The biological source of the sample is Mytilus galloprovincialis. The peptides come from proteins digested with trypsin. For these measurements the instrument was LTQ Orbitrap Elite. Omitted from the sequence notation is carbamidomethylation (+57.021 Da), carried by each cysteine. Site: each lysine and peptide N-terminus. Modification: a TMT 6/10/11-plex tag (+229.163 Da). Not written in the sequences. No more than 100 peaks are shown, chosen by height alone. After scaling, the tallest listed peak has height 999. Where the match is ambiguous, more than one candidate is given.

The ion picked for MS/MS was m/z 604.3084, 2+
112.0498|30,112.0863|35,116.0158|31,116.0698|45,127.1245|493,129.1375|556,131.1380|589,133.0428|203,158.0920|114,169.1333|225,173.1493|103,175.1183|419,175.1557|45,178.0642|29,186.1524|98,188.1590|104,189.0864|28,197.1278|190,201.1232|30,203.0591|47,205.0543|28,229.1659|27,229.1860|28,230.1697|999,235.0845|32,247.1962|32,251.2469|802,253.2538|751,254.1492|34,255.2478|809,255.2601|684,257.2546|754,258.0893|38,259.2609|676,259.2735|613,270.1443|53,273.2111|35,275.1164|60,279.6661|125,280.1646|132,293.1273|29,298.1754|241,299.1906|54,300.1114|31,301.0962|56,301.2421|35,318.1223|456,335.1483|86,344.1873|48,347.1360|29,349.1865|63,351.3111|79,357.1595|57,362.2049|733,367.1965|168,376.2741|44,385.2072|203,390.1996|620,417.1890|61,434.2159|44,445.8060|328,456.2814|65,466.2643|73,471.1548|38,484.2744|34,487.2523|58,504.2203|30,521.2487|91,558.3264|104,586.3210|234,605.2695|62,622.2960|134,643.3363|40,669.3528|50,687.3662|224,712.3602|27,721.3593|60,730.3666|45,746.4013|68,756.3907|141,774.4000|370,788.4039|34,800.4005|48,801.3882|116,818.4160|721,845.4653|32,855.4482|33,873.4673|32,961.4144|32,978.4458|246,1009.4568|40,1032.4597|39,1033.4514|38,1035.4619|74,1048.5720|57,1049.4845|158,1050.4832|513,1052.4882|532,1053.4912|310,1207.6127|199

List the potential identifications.
CPVTSVCR
Estimated probability: 99%

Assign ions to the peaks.
112.0863: Imm-R-NH3, 127.1245: tag reporter, 129.1375: tag reporter, 131.1380: tag reporter, 133.0428: Imm-C(cam), 158.0920: y1-NH3, 175.1183: y1, 230.1697: tag ion, 280.1646: internal PVT-H2O, 298.1754: internal PVT, 318.1223: y2-NH3, 335.1483: y2, 347.1360: internal SVC, 362.2049: a1, 385.2072: internal PVTS, 390.1996: b1, 417.1890: y3-NH3, 434.2159: y3, 484.2744: internal PVTSV, 487.2523: b2, 504.2203: y4-NH3, 521.2487: y4, 558.3264: a3, 586.3210: b3, 622.2960: y5, 669.3528: b4-H2O, 687.3662: b4, 721.3593: y6, 746.4013: a5, 756.3907: b5-H2O, 774.4000: b5, 800.4005: y7-H2O, 801.3882: y7-NH3, 818.4160: y7, 873.4673: b6, 1207.6127: precursor

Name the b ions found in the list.
b1, b2, b3, b4, b5 and b6.

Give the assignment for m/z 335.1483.
m/z 335.1483: y2, the last 2 residues (CR), charge 1+.